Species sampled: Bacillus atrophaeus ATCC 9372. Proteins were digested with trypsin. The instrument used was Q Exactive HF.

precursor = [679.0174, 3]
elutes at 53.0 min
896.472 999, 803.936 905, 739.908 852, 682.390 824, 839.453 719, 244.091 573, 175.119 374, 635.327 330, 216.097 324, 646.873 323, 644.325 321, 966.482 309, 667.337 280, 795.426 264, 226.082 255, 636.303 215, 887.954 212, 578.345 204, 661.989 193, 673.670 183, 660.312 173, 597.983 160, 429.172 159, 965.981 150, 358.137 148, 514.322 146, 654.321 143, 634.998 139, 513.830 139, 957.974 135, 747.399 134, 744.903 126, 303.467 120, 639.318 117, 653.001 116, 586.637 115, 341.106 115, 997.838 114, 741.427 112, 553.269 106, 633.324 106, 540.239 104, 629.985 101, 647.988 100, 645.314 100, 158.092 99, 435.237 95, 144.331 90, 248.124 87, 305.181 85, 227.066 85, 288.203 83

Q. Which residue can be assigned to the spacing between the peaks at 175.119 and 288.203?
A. The separation is 113.084, consistent with leucine or isoleucine (L/I) at residue mass 113.084.

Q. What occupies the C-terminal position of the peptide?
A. Arginine [R].

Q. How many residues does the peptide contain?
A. Its length is 18 residues.

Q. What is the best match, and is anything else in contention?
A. NENAQDAHEAIRPTSILR - very high

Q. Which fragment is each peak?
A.
| m/z | ion |
|---|---|
| 158.09 | y1-NH3+ |
| 175.12 | y1+ |
| 216.10 | a2+ |
| 226.08 | b2-H2O+ |
| 227.07 | b2-NH3+ |
| 244.09 | b2+ |
| 288.20 | y2+ |
| 341.11 | b3-NH3+ |
| 358.14 | b3+ |
| 429.17 | b4+ |
| 513.83 | y9++ |
| 578.35 | y10++ |
| 597.98 | y16+++ |
| 646.87 | y11++ |
| 682.39 | y12++ |
| 739.91 | y13++ |
| 795.43 | y14-NH3++ |
| 803.94 | y14++ |
| 839.45 | y15++ |
| 887.95 | y16-NH3++ |
| 896.47 | y16++ |